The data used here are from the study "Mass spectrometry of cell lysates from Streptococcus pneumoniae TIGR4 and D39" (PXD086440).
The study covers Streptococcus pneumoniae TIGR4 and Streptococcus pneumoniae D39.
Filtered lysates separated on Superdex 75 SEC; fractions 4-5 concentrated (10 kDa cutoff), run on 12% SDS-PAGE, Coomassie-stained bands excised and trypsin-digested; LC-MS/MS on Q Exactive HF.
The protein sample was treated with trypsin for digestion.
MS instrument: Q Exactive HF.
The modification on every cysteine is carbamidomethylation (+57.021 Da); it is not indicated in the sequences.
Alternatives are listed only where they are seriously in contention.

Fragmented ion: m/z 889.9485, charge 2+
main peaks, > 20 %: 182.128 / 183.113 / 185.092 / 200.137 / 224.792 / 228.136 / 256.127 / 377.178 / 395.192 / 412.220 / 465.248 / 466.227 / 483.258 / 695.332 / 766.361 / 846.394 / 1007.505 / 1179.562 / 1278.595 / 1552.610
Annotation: 695.332 y6 | 766.361 y7 | 1007.505 y10 | 1179.562 y12 | 228.136 b2 | 412.220 b4-H2O | 483.258 b5-H2O | 200.137 a2
Interpretation: QVTTAVGDGAIAGQEAYK
Confidence in the match: 90%
Other contenders: n/a
Modified residues: none | Monoisotopic mass: 1777.8846 Da | Precursor error: -1.2 ppm | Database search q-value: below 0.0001 | Protein match: Thioredoxin reductase (trxB, A0A0H2ZQI7) | Observed mass: 1777.882 Da